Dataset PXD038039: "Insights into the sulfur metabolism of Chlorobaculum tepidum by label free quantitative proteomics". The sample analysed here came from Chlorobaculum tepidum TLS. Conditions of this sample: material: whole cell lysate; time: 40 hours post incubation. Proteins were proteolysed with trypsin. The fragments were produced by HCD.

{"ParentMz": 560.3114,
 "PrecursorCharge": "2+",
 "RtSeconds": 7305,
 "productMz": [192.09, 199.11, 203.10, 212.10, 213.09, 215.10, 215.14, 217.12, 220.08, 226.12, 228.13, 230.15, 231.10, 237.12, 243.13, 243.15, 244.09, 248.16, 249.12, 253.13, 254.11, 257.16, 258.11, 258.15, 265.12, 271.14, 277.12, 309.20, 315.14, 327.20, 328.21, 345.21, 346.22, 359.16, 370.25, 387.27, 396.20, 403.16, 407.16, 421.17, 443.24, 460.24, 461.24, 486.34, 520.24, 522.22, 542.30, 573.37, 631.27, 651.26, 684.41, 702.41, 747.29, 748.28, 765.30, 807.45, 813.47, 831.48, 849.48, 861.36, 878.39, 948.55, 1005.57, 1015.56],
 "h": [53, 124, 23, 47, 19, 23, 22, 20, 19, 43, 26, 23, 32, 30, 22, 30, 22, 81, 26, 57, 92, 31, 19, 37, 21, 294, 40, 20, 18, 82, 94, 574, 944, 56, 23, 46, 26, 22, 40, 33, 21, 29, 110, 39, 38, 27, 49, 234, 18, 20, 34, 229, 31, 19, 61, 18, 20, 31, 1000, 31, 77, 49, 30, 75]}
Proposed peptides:
#1 NGVFESVLVR - 0.99
PTMs: none; Elemental formula: C50H82N14O15; Monoisotopic mass: 1118.6084 Da; Share of listed intensity explained: 41%; Backbone bonds with an ion: 7 of 9; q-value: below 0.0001; Measured neutral mass: 1118.608 Da; Order not fixed by the main ion series: L8-R10
Matched peaks: {"y7": 849.48, "b3": 271.14, "y5": 573.37, "y6": 702.41, "b3-NH3": 254.11, "b3-H2O": 253.13, "y8": 948.55, "y3": 387.27, "internal FE": 277.12, "y4": 486.34, "y6-H2O": 684.41, "y7-H2O": 831.48, "y2-NH3": 257.16, "a3": 243.15, "y9": 1005.57, "internal FE-CO": 249.12, "y3-NH3": 370.25}